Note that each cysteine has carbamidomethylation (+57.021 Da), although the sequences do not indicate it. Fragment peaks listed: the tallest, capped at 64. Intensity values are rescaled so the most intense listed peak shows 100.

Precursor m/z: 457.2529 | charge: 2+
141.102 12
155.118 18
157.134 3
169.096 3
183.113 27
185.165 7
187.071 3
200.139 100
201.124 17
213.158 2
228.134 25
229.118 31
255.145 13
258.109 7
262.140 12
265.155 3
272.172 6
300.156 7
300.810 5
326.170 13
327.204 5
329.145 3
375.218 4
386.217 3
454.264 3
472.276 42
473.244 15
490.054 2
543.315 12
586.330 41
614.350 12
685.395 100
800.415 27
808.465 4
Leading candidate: IDAAAPLDK 0.99
Molecular formula: C40H68N10O14
Share of listed intensity explained: 35%
Cleavages seen: 6 of 8
Precursor neutral mass: 912.491 Da
Annotation:
  141.102 internal-AP-CO
  169.096 internal-AP
  187.071 internal-DA
  201.124 a2
  229.118 b2
  258.109 internal-DAA
  262.140 y2
  300.156 b3
  326.170 internal-PLD
  329.145 internal-DAAA
  454.264 y4-H2O
  472.276 y4
  543.315 y5
  614.350 y6
  800.415 y8

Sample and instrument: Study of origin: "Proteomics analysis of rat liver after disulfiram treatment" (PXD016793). Taxonomy: Rattus norvegicus. Sample conditions: strain: Sprague-Dawley; material: liver; treatment: none (standard diet alone); dose: 0 mg/kg body weight; medium: standard diet; time: 12 weeks. enzyme=trypsin. Precursors were fragmented using HCD; instrument: Q Exactive.